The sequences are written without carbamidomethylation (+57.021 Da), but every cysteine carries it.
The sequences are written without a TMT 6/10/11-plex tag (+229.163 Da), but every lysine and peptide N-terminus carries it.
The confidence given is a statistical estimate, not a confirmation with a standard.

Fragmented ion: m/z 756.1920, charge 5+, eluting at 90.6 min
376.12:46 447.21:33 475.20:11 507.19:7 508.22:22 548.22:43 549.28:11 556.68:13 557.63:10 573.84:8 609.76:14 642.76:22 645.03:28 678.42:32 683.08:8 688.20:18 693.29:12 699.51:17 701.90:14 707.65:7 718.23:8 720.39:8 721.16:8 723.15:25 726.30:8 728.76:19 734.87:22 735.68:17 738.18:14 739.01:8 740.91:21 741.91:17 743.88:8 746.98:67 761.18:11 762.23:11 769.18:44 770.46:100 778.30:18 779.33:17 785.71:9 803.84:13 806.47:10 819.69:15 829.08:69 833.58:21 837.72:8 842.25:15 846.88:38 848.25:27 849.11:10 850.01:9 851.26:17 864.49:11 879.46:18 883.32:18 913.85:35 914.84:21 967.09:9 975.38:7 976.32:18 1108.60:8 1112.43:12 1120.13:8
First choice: VCAQPDLVNETVTGLPDGAAPTGTEYETLTAK
Confidence: 0.90
Mods: only the fixed ones | Monoisotopic mass: 3775.9232 Da | Error: +0.1 ppm | Bonds covered: 9 of 31 | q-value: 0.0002 | Protein: Kinesin-like protein KIF21B (Kif21b, Q9QXL1) | Position in protein: 238-269 | Neutral mass: 3775.924 Da | Order taken from the database: V1-Q4, P5-L7, N9-E10, T11-A20, P21-E27, T28-L29
What each peak is:
mz,ion
376.12,y1
447.21,y2
507.19,b7^2+
548.22,y3
549.28,y3 isotope
678.42,b10^2+
688.20,b4
762.23,y5
770.46,y12^2+
883.32,b6-17
1112.43,b8

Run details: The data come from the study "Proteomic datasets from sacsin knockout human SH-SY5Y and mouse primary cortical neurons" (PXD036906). Origin (species): Mus musculus. Digest: trypsin. How were the ions fragmented? By CID. Fragment tolerance: 0.5 m/z.